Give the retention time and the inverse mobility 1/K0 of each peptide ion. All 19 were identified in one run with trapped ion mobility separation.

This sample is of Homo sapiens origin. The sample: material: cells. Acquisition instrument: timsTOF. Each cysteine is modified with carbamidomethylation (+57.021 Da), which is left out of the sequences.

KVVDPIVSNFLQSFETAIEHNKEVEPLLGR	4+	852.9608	87.0	1.028
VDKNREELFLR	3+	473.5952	22.7	0.807
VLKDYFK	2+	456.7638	22.1	0.835
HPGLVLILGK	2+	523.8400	47.1	0.884
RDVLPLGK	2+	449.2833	22.2	0.841
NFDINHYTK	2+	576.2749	23.7	0.915
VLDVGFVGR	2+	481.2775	44.6	0.837
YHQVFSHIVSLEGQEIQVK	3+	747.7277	47.6	0.922
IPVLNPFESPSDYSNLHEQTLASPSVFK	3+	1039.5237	76.0	1.049
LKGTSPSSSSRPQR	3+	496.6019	6.5	0.842
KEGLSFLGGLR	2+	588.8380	47.3	0.912
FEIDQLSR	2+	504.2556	39.4	0.847
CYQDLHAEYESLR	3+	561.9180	31.9	0.816
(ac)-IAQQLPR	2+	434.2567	15.2	0.785
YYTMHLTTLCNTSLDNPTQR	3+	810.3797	49.0	0.954
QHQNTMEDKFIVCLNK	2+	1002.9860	36.6	1.183
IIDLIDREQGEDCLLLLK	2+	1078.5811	72.8	1.262
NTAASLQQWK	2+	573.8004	25.3	0.896
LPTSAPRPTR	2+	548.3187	9.8	0.883